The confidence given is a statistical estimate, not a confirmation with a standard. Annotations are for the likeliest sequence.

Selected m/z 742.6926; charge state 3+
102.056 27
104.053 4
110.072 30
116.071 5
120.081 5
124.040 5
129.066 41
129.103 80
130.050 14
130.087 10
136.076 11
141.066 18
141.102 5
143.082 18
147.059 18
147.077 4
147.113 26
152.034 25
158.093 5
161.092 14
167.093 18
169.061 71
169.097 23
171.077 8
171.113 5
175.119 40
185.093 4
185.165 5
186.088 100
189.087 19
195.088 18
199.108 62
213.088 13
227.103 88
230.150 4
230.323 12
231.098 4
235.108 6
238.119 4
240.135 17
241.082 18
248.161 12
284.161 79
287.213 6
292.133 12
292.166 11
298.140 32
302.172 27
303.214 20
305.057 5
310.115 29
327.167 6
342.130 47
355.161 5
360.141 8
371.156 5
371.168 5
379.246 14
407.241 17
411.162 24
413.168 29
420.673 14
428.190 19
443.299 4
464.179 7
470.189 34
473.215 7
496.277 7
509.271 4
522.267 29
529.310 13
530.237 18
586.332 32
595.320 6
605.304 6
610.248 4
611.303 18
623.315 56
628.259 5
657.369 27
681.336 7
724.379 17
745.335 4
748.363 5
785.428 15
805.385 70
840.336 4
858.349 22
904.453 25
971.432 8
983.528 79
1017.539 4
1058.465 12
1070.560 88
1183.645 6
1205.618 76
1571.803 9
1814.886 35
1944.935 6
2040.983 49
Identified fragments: 175.119 = y1, 303.214 = y2, 529.310 = y4, 586.332 = y5, 657.369 = y6, 785.428 = y8, 983.528 = y10, 1070.560 = y11, 1183.645 = y12, 1571.803 = y16, 1814.886 = y19, 2040.983 = y21, 186.088 = b2, 169.061 = b2-NH3, 158.093 = a2, 298.140 = int(PEA), 327.167 = int(PTGA), 355.161 = int(QPE), 470.189 = int(PEAGD), 102.056 = immonium E
Candidate peptides:
1. GQPEAGDGTTEISPTGAAGPEKR, probability 99%
Formula: C91H148N28O37 | Error: -0.0 ppm | Intensity explained: 32% | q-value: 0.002 | Precursor neutral mass: 2225.056 Da | Termini: one end was not made by the enzyme | Residues the ladder does not order: G1-Q2, P3-E4, A5-D7, G8-E11, P14-T15, G16-A17, P20-E21

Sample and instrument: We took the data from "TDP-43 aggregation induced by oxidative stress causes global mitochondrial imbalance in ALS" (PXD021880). Derived from Mus musculus. Peptides were produced with trypsin as the protease. MS/MS acquired on Q Exactive HF. These are deconvoluted peaks, so an ion of higher charge, the precursor included, can appear at its 1+ m/z.